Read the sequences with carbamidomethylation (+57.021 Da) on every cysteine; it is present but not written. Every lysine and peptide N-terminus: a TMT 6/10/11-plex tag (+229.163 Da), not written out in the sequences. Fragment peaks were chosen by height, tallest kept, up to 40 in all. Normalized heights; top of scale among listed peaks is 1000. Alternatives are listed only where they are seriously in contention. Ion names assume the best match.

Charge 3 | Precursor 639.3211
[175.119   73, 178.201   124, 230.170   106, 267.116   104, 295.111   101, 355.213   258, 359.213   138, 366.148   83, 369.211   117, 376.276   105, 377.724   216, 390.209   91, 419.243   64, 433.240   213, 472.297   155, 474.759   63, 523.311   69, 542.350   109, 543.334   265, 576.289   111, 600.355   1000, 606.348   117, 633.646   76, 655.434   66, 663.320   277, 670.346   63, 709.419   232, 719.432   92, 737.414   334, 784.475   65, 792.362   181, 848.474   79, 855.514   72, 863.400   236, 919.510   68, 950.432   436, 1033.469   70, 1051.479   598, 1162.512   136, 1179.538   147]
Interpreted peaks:
175.119 y1
230.170 tag ion
359.213 b1
369.211 b5++
390.209 y4
433.240 b6++
472.297 b2
474.759 b7-H2O++
543.334 b3
576.289 y5
600.355 b4
633.646 parent-NH3+++
663.320 y6
709.419 a5
737.414 b5
792.362 y7
863.400 y8
950.432 y9
1033.469 y10-H2O
1051.479 y10
1162.512 y11-NH3
1179.538 y11
Peptide call: ELAGHQTSAESWGTGR
Certainty: firm, 99%
PTMs: only the fixed ones; Formula: C78[13C]4H127N24[15N]O28; Calculated mass: 1914.9387 Da; Precursor mass error: +1.4 ppm; Bond coverage: 13 of 15; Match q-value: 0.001; Protein match: Large ribosomal subunit protein uL4 (Rpl4, Q9D8E6)

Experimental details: Origin (species): Mus musculus. Sample details: run type: fraction series; material: liver; genotype: Hlcs floxed; time: 24 h fasted; tmt mix: eGFP-injected control and iCre-injected Hlcs liver knockout; fraction: 20. The digestion used trypsin. Precursors were fragmented using HCD; instrument: Orbitrap Fusion Lumos.